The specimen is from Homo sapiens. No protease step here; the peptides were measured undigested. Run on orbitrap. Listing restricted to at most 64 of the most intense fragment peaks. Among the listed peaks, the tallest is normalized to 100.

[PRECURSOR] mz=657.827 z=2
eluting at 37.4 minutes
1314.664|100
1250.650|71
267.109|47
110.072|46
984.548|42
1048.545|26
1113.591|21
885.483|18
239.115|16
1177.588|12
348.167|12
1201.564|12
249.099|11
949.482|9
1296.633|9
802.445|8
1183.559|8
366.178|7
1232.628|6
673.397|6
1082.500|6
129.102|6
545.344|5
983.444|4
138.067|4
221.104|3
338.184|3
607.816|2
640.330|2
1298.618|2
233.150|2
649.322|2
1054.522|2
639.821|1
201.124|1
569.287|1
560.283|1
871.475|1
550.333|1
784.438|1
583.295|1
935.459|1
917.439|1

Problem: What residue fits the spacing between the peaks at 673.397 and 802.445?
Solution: Peak-to-peak difference 129.048; matches glutamate (E), residue mass 129.043.

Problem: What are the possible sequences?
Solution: {"HEVM(+15.99)EQGRVTI": "99%"}

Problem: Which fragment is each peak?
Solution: imm H at 110.072, internal VT at 201.124, y2 at 233.150, a2 at 239.115, b2-H2O at 249.099, b2 at 267.109, a3 at 338.184, b3-H2O at 348.167, b3 at 366.178, y5 at 545.344, precursor-NH3²⁺ at 649.322, y6 at 673.397, y7-H2O at 784.438, y7 at 802.445, y8-CH4SO at 885.483, y8 at 949.482, b8 at 983.444, y9-CH4SO at 984.548, y9 at 1048.545, b9 at 1082.500, y10-CH4SO at 1113.591, y10 at 1177.588, b10 at 1183.559

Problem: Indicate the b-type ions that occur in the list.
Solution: b2, b3, b8, b9 and b10.

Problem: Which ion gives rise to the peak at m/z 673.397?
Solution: For m/z 673.397, the assignment is y6: the last 6 residues (QGRVTI), charge 1+.